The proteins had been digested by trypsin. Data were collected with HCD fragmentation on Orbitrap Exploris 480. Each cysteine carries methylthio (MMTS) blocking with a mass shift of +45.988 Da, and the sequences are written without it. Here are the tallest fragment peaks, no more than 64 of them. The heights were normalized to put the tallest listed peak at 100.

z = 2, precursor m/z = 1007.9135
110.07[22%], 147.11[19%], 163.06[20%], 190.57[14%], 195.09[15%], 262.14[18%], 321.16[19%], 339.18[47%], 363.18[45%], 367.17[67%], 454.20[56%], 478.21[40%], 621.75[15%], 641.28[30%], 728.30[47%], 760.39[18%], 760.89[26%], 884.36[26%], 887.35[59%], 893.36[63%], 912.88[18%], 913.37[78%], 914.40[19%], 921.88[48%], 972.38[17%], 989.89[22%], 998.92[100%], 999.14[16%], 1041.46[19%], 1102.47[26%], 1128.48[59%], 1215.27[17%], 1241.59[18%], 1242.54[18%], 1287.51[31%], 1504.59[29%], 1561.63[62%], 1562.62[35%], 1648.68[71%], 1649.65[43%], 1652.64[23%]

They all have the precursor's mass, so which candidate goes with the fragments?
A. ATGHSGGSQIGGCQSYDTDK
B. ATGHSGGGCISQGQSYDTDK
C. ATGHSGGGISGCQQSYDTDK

Answer: B (ATGHSGGGCISQGQSYDTDK). Match counts for b and y ions: 16 for A, 20 for B and 16 for C.

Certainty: high
Peak identities:
147.11: y1
262.14: y2
363.18: y3
478.21: y4
641.28: y5
728.30: y6
913.37: y8
1041.46: y9
1128.48: y10
1504.59: y14
1561.63: y15
1648.68: y16
893.36: y17²⁺
921.88: y18²⁺
972.38: y19²⁺
367.17: b4
454.20: b5
887.35: b10
1287.51: b14
1652.64: b17
884.36: y17-H2O²⁺
912.88: y18-H2O²⁺
339.18: a4
998.92: prec-H2O²⁺
195.09: GH internal
110.07: imm. H